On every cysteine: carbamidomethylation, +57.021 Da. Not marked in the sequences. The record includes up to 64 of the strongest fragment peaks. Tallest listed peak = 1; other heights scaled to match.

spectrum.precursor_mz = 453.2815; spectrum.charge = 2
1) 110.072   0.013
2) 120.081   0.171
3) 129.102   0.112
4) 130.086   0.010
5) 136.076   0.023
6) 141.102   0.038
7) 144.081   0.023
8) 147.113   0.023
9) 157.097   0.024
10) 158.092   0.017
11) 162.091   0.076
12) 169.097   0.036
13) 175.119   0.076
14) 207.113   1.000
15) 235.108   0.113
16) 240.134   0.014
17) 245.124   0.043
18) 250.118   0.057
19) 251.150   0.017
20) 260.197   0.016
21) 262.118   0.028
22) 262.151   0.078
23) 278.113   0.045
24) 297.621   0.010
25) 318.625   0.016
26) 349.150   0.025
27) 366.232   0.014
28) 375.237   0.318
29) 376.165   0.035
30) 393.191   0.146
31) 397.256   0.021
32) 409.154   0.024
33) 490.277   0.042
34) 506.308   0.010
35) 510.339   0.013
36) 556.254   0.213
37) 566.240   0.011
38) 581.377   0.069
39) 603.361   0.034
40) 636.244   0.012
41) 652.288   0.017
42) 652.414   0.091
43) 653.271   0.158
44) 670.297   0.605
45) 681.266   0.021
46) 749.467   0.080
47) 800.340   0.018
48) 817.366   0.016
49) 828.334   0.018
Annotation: [(110.072, "imm(H)"), (129.102, "a2"), (130.086, "y1-NH3"), (147.113, "y1"), (157.097, "b2"), (260.197, "y2"), (375.237, "y7²⁺"), (397.256, "y3"), (510.339, "y4"), (581.377, "y5"), (652.414, "y6"), (749.467, "y7")]
Sequence: GVPAALHLK (prob. 99%)
Molecular formula: C42H72N12O10; Calculated mass: 904.5494 Da; Precursor error: -1.1 ppm; Matched intensity: 19%; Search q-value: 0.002; Protein: Carbamoyl phosphate synthase arginine-specific small chain (A0A0F7SLF5); Location: 34-42; Organism: Phaffia rhodozyma
Likely interfering peptide: SFNYMSR, charge 2, m/z 452.70; its peaks: y1 175.119, b2 235.108, y2 262.151, b3 349.150, y3 393.191, y4 556.254, y5 670.297, y6 817.366

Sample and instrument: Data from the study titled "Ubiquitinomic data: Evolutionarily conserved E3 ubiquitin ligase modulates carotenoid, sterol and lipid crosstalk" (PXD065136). Species sampled: Phaffia rhodozyma. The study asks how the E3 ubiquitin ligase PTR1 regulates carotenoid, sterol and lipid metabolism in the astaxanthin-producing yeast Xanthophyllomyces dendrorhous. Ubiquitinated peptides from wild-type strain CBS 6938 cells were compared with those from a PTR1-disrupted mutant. Sample details: strain: CBS 6938; genotype: wild type; material: cells; time: 12 h culture; extract: K-ε-GG ubiquitin remnant peptide enrichment. The peptides result from digestion with trypsin. Measured on Q Exactive HF-X (HCD).